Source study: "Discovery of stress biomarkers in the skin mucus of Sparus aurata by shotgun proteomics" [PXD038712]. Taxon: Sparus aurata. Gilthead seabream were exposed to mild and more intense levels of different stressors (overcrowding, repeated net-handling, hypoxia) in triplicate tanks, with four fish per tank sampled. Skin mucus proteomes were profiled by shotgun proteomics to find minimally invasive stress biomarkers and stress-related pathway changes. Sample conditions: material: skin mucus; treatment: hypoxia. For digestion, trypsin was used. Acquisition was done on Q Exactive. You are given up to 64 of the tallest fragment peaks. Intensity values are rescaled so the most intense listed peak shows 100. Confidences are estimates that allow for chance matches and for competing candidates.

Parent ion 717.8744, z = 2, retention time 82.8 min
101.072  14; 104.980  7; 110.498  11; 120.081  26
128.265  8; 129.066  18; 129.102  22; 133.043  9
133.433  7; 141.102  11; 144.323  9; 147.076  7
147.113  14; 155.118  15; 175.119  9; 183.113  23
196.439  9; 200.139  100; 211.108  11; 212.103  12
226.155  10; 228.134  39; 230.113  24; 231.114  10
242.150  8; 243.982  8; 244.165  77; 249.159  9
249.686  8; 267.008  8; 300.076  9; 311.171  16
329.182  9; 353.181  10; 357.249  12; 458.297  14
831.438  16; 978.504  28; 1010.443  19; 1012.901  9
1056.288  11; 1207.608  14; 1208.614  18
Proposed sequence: NLTQFNMQTLPK 0.99
Mods: none | Molecular formula: C63H103N17O19S | Theoretical neutral mass: 1433.7337 Da | Share of listed intensity explained: 66% | Source protein: Eukaryotic translation initiation factor 3 subunit D (EIF3D, A0A671Z0K2) | Organism: Sparus aurata | Measured neutral mass: 1433.734 Da | Order not fixed by the main ion series: N1-L2, N6-Q8
What each peak is:
  147.113 y1
  244.165 y2
  357.249 y3
  458.297 y4
  831.438 y7
  978.504 y8
  1207.608 y10
  228.134 b2
  329.182 b3
  129.102 y1-H2O
  226.155 y2-H2O
  211.108 b2-NH3
  311.171 b3-H2O
  200.139 a2
  212.103 TQ-H2O internal
  230.113 TQ internal
  101.072 immonium Q
  120.081 immonium F
  1208.614 y10 13C